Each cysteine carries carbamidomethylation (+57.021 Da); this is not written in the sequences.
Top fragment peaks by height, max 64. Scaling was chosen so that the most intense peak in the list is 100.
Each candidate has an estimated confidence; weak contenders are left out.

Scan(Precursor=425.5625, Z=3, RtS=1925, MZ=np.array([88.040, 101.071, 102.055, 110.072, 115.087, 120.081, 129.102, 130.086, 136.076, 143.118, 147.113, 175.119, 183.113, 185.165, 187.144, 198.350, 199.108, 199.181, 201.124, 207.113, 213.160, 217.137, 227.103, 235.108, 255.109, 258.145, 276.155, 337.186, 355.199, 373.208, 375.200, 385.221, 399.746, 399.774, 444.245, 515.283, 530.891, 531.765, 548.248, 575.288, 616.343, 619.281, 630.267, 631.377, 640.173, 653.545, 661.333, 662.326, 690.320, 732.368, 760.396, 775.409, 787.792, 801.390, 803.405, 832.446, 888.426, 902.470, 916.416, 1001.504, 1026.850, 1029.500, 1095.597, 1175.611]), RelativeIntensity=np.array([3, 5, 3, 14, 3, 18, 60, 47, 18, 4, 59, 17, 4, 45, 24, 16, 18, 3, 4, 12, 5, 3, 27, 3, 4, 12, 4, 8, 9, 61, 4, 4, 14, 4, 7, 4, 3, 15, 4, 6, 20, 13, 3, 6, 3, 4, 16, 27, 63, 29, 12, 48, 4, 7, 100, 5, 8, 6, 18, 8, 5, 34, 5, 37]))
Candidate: VLDRFEAAPEK
Reliability: high, 99%
Competing matches: nothing close
PTMs: none
Elemental formula: C57H91N15O18
Bond coverage: 7 of 10
Neutral mass: 1273.666 Da
Order not shown by the fragments: D3-E6
Assignments:
147.113	y_1
276.155	y_2
373.208	y_3
444.245	y_4
515.283	y_5
258.145	y_5++
531.765	y_9++
1175.611	y_10
213.160	b_2
760.396	b_6
902.470	b_8
129.102	y_1-H2O
130.086	y_1-NH3
355.199	y_3-H2O
185.165	a_2
385.221	internal-LDR
548.248	internal-DRFE
88.040	immonium D
102.055	immonium E
120.081	immonium F

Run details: The sample derives from Schistosoma mansoni. Protease for the digest: trypsin.